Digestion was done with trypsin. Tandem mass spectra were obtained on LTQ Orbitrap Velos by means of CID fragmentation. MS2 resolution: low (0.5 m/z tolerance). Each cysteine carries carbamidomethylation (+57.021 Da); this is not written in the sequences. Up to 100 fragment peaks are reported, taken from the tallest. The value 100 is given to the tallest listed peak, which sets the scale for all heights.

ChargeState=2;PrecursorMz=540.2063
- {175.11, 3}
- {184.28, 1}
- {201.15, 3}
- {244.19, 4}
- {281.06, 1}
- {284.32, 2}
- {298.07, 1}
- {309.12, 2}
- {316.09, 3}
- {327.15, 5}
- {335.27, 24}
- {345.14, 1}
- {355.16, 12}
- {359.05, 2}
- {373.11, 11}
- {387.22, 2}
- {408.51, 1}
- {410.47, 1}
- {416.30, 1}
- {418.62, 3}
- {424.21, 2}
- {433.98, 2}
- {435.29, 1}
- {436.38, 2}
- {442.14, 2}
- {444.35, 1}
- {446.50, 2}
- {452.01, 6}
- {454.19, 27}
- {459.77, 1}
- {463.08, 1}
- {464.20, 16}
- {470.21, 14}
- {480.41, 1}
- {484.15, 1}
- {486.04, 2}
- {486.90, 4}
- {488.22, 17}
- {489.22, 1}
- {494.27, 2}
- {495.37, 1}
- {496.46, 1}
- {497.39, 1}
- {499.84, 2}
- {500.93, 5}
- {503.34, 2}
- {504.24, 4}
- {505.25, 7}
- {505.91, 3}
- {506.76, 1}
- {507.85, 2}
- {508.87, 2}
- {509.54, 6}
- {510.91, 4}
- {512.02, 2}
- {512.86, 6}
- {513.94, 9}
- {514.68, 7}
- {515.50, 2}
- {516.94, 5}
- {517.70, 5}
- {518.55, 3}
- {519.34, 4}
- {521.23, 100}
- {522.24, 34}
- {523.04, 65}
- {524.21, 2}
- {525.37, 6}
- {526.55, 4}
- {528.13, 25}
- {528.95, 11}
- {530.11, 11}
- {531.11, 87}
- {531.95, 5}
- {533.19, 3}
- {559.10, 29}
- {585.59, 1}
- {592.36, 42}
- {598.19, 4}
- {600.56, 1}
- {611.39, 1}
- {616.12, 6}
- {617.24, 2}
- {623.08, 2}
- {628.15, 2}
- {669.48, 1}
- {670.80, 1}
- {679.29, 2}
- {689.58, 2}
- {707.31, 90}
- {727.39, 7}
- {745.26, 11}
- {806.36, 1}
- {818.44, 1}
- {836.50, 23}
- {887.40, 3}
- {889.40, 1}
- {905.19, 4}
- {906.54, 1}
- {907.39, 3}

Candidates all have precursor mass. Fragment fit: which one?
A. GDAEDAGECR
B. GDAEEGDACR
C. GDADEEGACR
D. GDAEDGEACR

A

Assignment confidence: 0.99
Fragment matches: {"521.23": "y4", "707.31": "y6", "531.11": "precursor-H2O 2+", "592.36": "y5", "522.24": "y4 isotope", "559.10": "b6", "454.19": "y8 2+", "335.27": "y2", "836.50": "y7", "488.22": "b5", "464.20": "y3", "470.21": "b5-H2O", "355.16": "b4-H2O", "745.26": "b8", "373.11": "b4", "598.19": "b7-H2O", "244.19": "b3", "504.24": "y4-NH3", "907.39": "y8", "175.11": "y1", "887.40": "b9-H2O", "489.22": "b5 isotope"}